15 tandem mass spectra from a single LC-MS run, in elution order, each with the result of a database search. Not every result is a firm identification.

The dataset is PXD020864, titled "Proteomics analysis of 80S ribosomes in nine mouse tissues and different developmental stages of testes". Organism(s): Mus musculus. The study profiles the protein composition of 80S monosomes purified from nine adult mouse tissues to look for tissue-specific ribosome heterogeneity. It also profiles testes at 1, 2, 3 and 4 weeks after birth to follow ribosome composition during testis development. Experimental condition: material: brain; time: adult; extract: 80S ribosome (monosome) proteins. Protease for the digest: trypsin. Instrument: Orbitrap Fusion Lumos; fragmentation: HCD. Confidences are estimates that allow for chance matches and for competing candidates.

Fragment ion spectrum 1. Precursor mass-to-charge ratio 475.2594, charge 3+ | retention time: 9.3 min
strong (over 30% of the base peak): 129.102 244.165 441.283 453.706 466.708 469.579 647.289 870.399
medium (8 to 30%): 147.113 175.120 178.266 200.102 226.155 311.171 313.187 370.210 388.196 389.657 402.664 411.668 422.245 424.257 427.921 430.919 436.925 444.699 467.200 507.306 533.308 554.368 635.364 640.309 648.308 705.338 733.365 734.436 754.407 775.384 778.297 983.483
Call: KAQIITEKTS[Phospho]PK - good
Formula: C59H107N16O22P
Matched intensity: 43%
Observed mass: 1422.756 Da
Annotation: y1-H2O = 129.10, y1 = 147.11, y2-H2O = 226.16, y2 = 244.17, b3-NH3 = 311.17, y3-H3PO4 = 313.19, b4-NH3 = 424.26, b4 = 441.28, parent-NH3+++ = 469.58, b9++ = 507.31, b5 = 554.37, y5 = 640.31, y7 = 870.40, y8 = 983.48

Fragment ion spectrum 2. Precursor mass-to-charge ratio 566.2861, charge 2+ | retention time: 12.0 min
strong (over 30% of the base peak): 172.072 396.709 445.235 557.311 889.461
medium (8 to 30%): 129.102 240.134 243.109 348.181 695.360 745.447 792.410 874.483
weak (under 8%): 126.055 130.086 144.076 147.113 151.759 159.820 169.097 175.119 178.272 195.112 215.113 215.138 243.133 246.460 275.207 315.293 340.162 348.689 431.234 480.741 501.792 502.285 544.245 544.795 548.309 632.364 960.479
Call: [Carbamyl]-GAAPPPAASGHR - speculative
Observed mass: 1130.558 Da
Annotation: a2 = 144.08, internal-AP = 169.10, b2 = 172.07, y1 = 175.12, internal-PP = 195.11, a3 = 215.11, internal-AAP = 240.13, b3 = 243.11, b4 = 340.16, y7++ = 348.18, y8++ = 396.71, y9++ = 445.24, y7 = 695.36, y8 = 792.41, y9 = 889.46

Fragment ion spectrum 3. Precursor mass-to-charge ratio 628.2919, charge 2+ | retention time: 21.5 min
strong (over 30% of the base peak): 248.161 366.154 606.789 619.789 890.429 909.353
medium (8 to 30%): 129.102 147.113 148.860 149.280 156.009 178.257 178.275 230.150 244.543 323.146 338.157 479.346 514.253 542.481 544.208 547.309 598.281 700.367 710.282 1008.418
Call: [Carbamyl]-ANHPMDAEVTK - good
Formula: C51H82N16O19S
Matched intensity: 59%
Observed mass: 1254.569 Da
Annotation: y1-H2O = 129.10, y1 = 147.11, y2-H2O = 230.15, y2 = 248.16, a3 = 338.16, b3 = 366.15, y9++ = 514.25, internal-PMDAE = 544.21, y5 = 547.31, y8 = 890.43, b8 = 909.35, b9 = 1008.42

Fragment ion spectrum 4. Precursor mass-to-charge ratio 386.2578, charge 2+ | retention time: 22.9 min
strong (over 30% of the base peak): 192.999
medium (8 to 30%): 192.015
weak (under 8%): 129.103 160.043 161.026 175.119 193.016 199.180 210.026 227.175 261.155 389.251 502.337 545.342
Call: [Carbamyl]-LLIKGGK - speculative
Observed mass: 770.501 Da
Annotation: a1 = 129.10, y3 = 261.16, y4 = 389.25, y5 = 502.34

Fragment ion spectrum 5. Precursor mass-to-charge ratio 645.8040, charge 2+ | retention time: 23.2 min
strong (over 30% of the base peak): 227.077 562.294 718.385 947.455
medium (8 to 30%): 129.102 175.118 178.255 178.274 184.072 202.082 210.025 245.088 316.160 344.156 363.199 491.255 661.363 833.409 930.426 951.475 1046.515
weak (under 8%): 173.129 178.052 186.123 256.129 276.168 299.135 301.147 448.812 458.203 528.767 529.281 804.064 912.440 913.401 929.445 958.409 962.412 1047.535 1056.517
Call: [Carbamyl]-SNVNDGVAQSTR - good
Formula: C49H83N19O22
Matched intensity: 71%
Observed mass: 1289.593 Da
Annotation: y1 = 175.12, b2-H2O = 227.08, b2 = 245.09, y2 = 276.17, a3 = 316.16, b3 = 344.16, y3 = 363.20, b4 = 458.20, y4 = 491.26, y5 = 562.29, y6 = 661.36, y7 = 718.39, y8 = 833.41, y9-H2O = 929.45, y9-NH3 = 930.43, y9 = 947.46, y10 = 1046.52

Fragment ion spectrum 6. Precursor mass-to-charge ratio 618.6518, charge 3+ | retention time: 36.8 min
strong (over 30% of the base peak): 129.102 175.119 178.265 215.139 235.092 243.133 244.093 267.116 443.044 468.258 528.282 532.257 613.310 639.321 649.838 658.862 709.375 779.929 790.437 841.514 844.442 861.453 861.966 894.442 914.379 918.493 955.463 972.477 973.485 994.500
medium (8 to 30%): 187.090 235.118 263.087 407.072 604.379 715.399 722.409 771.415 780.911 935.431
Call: MYDKIFHQADTSLKR via the M+1 peak - firm
Formula: C82H129N23O24S
Matched intensity: 33%
Observed mass: 1852.934 Da (M+1 peak)
Annotation: y1 = 175.12, a2 = 267.12, y9++ = 528.28, b8++ = 532.26, y5 = 604.38, y11-NH3++ = 649.84, y12++ = 722.41, y13-NH3++ = 771.42, y13++ = 779.93, y7 = 790.44, y14++ = 861.45, y8 = 918.49, b7 = 935.43

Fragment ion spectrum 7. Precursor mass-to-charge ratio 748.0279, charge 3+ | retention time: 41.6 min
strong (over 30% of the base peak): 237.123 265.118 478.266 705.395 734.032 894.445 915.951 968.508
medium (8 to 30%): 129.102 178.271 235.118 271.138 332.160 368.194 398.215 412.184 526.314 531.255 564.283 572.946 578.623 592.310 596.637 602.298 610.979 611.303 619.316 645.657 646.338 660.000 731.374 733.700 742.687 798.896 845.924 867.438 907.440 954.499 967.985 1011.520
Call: unassigned
Observed mass: 2241.062 Da

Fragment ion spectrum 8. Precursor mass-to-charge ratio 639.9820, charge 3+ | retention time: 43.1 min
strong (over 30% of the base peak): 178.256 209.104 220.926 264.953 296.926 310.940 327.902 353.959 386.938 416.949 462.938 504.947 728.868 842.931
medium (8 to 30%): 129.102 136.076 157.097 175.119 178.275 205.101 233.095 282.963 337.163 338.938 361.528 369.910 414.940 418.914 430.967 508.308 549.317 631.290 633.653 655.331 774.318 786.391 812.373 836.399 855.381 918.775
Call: TMLDFPQHVSSDREVR via the M+1 peak - good
Formula: C81H129N25O27S
Matched intensity: 17%
Observed mass: 1916.924 Da (M+1 peak)
Annotation: y1 = 175.12, a2 = 205.10, b2 = 233.10, parent-H2O+++ = 633.65, y11++ = 655.33, y12++ = 728.87, y13++ = 786.39, y14++ = 842.93

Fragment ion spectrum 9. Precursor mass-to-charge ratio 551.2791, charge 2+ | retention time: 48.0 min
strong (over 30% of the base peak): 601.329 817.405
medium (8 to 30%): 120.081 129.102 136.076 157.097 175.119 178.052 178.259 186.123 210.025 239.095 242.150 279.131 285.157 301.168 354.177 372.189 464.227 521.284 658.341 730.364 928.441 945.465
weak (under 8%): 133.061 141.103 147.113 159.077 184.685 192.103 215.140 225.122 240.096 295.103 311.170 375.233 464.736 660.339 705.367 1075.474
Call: [Carbamyl]-LQSEPESIR - good
Formula: C45H76N14O18
Matched intensity: 60%
Observed mass: 1100.544 Da
Annotation: a1 = 129.10, b1 = 157.10, y1 = 175.12, b2 = 285.16, y5++ = 301.17, b3-H2O = 354.18, b3 = 372.19, y3 = 375.23, y8-H2O++ = 464.23, y5 = 601.33, y6 = 730.36, y7 = 817.41, y8-NH3 = 928.44, y8 = 945.47

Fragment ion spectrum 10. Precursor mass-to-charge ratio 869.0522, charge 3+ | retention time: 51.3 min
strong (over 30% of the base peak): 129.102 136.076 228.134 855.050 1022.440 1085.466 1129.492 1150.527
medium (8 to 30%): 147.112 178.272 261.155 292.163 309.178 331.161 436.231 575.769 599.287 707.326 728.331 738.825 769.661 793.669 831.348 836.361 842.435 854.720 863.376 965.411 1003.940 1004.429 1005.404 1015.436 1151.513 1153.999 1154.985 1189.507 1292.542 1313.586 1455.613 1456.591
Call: [Carbamyl]-AIAHYEQSADYYKGEESNSSANK - fair
Observed mass: 2604.135 Da
Annotation: y1-H2O = 129.10, imm. Y = 136.08, y1 = 147.11, b2 = 228.13, y2 = 261.16, internal-YK = 292.16, b4 = 436.23, y11++ = 575.77, b5 = 599.29, y7 = 707.33, b6 = 728.33, y13++ = 738.83, y20+++ = 769.66, y8 = 836.36, parent-NH3+++ = 863.38, y9 = 965.41, y18++ = 1003.94, y10-H2O = 1004.43, y10-NH3 = 1005.40, y10 = 1022.44, y19++ = 1085.47, b10 = 1129.49, y11 = 1150.53, y20++ = 1154.00, y21++ = 1189.51, b11 = 1292.54, y12 = 1313.59, b12 = 1455.61

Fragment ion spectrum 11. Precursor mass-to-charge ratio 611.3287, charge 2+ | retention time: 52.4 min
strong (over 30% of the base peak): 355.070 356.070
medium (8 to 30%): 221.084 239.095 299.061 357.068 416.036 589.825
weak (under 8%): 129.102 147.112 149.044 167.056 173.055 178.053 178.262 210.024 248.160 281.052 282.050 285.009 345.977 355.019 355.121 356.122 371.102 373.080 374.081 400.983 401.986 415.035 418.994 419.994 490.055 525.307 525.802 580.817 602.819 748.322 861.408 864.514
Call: [Carbamyl]-EGQFKDIITK - tentative
Observed mass: 1220.643 Da
Annotation: y1-H2O = 129.10, y1 = 147.11, b1 = 173.06, y2 = 248.16, y9++ = 525.31, parent-NH3++ = 602.82, b6 = 748.32, b7 = 861.41, y7 = 864.51

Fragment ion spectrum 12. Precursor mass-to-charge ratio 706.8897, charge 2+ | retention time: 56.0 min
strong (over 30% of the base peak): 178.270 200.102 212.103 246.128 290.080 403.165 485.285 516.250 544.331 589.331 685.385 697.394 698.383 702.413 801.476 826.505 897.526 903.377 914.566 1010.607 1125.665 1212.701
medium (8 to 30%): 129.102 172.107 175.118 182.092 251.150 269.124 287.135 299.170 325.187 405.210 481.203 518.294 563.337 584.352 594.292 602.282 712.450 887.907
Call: [Carbamyl]-DMLLANKVPAAAR - fair
Observed mass: 1411.765 Da
Annotation: y1 = 175.12, b2 = 290.08, internal-LAN = 299.17, b3 = 403.17, y5 = 485.29, b4 = 516.25, y6 = 584.35, parent-NH3++ = 698.38, y7 = 712.45, y9 = 897.53, y10 = 1010.61

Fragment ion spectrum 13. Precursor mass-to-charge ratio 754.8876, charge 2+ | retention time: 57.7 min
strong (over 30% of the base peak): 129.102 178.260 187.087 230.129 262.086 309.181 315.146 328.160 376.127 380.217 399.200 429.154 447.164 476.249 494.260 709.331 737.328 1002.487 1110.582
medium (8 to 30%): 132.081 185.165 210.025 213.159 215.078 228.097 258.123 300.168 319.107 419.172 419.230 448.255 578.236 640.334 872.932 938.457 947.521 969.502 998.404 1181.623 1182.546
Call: [Carbamyl]-GNLAYATSTGGIVNK - tentative
Observed mass: 1507.761 Da
Annotation: y1-H2O = 129.10, b2 = 215.08, a3 = 300.17, b3 = 328.16, b4 = 399.20, y10 = 947.52, y11 = 1110.58, y12 = 1181.62

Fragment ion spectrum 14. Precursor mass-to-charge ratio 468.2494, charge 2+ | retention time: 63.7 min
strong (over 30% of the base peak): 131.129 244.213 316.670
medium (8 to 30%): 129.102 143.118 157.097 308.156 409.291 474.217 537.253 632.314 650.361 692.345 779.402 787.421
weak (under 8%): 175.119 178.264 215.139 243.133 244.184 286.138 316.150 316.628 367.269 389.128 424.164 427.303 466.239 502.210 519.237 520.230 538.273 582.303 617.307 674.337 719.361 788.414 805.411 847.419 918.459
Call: [Carbamyl]-LELAQYR - tentative
Observed mass: 934.484 Da
Annotation: a1 = 129.10, b1 = 157.10, y1 = 175.12, b2 = 286.14, y3 = 466.24, y5 = 650.36, y6 = 779.40

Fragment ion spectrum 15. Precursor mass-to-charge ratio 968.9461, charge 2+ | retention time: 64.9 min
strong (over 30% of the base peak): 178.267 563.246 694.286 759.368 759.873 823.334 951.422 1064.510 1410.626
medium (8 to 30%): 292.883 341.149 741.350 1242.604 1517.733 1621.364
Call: MATDPENIIKEMPMC[Carbamidomethyl]R via the M+1 peak - good
Formula: C79H134N22O26S4
Matched intensity: 72%
Observed mass: 1935.878 Da (M+1 peak)
Annotation: internal-PEN = 341.15, y4 = 563.25, y5 = 694.29, y12++ = 759.37, y12++ isotope = 759.87, y6 = 823.33, y7 = 951.42, y8 = 1064.51, b11 = 1242.60, y12 = 1517.73